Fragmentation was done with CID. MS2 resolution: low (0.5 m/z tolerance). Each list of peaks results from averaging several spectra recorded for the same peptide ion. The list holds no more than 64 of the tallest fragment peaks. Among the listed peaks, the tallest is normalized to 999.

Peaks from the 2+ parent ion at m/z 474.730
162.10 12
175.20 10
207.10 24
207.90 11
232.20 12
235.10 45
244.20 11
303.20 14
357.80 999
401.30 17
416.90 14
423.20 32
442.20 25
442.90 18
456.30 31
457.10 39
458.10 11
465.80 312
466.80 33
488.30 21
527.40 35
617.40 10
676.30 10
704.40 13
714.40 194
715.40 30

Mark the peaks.
mz,ion
175.20,y1 +R
232.20,y2 +G
303.20,y3 +A
488.30,y5 +NA
714.40,y7 +PE
357.80,y7^2
235.10,b2 +FS
207.10,a2
465.80,precursor-H2O^2
715.40,y7+i

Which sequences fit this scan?
FSPENAAGR (confidence 0.99)

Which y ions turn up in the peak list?
y1, y2, y3, y5 and y7.

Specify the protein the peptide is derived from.
Cytochrome P450 4B1 (Cyp4b1, P15129), residues 430 to 438.